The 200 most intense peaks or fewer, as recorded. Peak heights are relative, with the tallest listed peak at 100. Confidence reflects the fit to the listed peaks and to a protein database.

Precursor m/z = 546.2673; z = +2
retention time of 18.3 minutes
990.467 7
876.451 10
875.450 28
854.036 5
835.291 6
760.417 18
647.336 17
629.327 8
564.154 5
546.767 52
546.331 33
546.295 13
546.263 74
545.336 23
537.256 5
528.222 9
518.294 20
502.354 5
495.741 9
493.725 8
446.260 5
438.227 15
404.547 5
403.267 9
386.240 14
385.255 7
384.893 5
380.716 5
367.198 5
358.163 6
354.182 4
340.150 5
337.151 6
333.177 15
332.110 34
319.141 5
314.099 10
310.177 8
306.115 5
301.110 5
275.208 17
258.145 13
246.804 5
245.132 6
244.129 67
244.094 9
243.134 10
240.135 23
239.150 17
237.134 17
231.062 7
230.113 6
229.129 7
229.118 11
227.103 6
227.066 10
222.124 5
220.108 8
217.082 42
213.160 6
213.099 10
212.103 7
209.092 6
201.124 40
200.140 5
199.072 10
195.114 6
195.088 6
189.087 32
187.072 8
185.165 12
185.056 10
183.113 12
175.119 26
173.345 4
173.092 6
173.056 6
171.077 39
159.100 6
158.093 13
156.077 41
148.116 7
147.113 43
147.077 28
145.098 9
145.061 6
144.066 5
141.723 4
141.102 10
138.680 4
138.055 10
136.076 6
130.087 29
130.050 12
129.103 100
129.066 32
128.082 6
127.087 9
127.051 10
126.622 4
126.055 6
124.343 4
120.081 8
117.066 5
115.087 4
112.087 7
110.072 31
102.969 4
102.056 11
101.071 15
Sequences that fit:
  TDDLEDQKK (confidence 90%)
Mods: none; Molecular formula: C44H74N12O20; Monoisotopic mass: 1090.5142 Da; Error: +5.3 ppm; Share of listed intensity explained: 43%; Cleavages seen: 8 of 8; Precursor neutral mass: 1090.520 Da; Order not shown by the fragments: none
Labelled peaks: immonium Q at 101.071, immonium E at 102.056, y1-H2O at 129.103, y1-NH3 at 130.087, y1 at 147.113, y1 isotope at 148.116, a2 at 189.087, b2-H2O at 199.072, b2 at 217.082, y2 at 275.208, b3-H2O at 314.099, b3 at 332.110, internal DLE-H2O at 340.150, internal DLE at 358.163, y6++ at 380.716, y3-H2O at 385.255, y3-NH3 at 386.240, y3 at 403.267, y7++ at 438.227, y8++ at 495.741, y4 at 518.294, prec-H2O++ at 537.256, prec++ at 546.263, prec++ isotope at 546.767, y5-H2O at 629.327, y5 at 647.336, y6 at 760.417, y7 at 875.450, y7 isotope at 876.451, y8 at 990.467

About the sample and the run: Sample organism: Brugia malayi. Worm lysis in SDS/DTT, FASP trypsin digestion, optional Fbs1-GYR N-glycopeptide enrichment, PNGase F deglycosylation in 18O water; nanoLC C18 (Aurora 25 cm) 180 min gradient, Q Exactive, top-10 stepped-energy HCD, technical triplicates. Conditions of this sample: material: microfilariae; time: microfilariae; treatment: PNGase F deglycosylation in 18O water; extract: total tryptic peptides (no enrichment). Cleaved with trypsin. For these measurements the instrument was Q Exactive and fragmentation was done by HCD.